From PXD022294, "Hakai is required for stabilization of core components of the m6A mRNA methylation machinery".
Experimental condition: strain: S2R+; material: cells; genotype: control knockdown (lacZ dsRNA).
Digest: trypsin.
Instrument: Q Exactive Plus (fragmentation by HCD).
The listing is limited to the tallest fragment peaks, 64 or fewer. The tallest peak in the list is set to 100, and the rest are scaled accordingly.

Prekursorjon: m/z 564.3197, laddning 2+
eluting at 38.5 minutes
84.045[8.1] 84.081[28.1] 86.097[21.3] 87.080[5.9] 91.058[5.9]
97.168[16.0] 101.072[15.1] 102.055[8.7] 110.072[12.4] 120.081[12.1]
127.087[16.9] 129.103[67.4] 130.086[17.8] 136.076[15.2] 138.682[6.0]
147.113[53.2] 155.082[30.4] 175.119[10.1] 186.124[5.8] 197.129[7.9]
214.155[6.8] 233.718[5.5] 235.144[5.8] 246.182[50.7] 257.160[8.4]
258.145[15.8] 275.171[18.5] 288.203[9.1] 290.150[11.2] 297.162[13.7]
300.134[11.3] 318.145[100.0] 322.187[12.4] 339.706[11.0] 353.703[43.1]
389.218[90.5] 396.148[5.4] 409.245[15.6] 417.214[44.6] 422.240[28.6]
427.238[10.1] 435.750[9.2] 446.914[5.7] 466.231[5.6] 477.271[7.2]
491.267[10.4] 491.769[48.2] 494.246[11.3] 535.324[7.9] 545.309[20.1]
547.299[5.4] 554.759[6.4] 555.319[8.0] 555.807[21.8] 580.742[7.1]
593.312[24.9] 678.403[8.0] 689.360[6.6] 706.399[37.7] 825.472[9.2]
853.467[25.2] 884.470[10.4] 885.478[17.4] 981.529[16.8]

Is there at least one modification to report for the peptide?
None to report.

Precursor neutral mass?
Taking the proton mass 1.00728 off the m/z and then multiplying by 2 gives 1126.625 Da.

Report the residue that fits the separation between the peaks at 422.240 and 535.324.
The spacing of 113.084 matches leucine or isoleucine (L/I), whose residue mass is 113.084.

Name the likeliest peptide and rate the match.
1) RAEHVIFQK (0.99)

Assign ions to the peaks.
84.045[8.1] [E-H2O immonium] 84.081[28.1] [K-NH3 immonium] 86.097[21.3] [L/I immonium] 87.080[5.9] [n/a] 91.058[5.9] [n/a]
97.168[16.0] [n/a] 101.072[15.1] [Q immonium] 102.055[8.7] [E immonium] 110.072[12.4] [H immonium] 120.081[12.1] [F immonium]
127.087[16.9] [n/a] 129.103[67.4] [y1-H2O] 130.086[17.8] [y1-NH3] 136.076[15.2] [n/a] 138.682[6.0] [n/a]
147.113[53.2] [y1] 155.082[30.4] [n/a] 175.119[10.1] [n/a] 186.124[5.8] [n/a] 197.129[7.9] [n/a]
214.155[6.8] [n/a] 233.718[5.5] [n/a] 235.144[5.8] [n/a] 246.182[50.7] [n/a] 257.160[8.4] [y2-H2O]
258.145[15.8] [y2-NH3] 275.171[18.5] [y2] 288.203[9.1] [n/a] 290.150[11.2] [n/a] 297.162[13.7] [b5²⁺]
300.134[11.3] [n/a] 318.145[100.0] [n/a] 322.187[12.4] [n/a] 339.706[11.0] [n/a] 353.703[43.1] [b6²⁺]
389.218[90.5] [int. IFQ] 396.148[5.4] [n/a] 409.245[15.6] [n/a] 417.214[44.6] [n/a] 422.240[28.6] [y3]
427.238[10.1] [b7²⁺] 435.750[9.2] [n/a] 446.914[5.7] [n/a] 466.231[5.6] [n/a] 477.271[7.2] [n/a]
491.267[10.4] [b8²⁺] 491.769[48.2] [n/a] 494.246[11.3] [b4] 535.324[7.9] [y4] 545.309[20.1] [n/a]
547.299[5.4] [n/a] 554.759[6.4] [n/a] 555.319[8.0] [p-H2O²⁺] 555.807[21.8] [p-NH3²⁺] 580.742[7.1] [n/a]
593.312[24.9] [b5] 678.403[8.0] [a6] 689.360[6.6] [n/a] 706.399[37.7] [b6] 825.472[9.2] [a7]
853.467[25.2] [b7] 884.470[10.4] [n/a] 885.478[17.4] [n/a] 981.529[16.8] [b8]

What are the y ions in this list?
y1, y2, y3 and y4.

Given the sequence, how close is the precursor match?
Using the theoretical m/z of 564.3196, one obtains an error of +0.1 ppm.

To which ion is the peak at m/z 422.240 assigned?
Assignment for m/z 422.240: y3, i.e. the last 3 residues (FQK), charge 1+.